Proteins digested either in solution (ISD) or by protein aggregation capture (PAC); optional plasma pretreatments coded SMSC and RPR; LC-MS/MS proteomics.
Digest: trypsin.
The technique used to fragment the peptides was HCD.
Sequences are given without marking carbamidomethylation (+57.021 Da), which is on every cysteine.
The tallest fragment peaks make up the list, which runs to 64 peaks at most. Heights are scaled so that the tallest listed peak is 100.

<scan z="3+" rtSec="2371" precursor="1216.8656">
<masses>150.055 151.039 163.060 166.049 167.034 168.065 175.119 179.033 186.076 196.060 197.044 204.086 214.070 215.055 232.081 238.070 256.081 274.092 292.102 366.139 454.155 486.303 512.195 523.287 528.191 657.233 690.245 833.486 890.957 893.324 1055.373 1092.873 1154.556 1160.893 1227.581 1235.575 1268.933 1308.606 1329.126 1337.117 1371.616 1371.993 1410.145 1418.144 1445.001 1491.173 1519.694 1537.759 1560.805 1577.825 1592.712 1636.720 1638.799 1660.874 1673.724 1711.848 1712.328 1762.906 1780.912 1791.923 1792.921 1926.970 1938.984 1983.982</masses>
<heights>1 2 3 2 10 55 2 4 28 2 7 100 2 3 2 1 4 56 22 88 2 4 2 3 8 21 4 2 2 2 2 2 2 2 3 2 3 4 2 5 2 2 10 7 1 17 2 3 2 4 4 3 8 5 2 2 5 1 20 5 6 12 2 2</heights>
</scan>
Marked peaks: none made
Possible sequences: unknown
Measured neutral mass: 3647.575 Da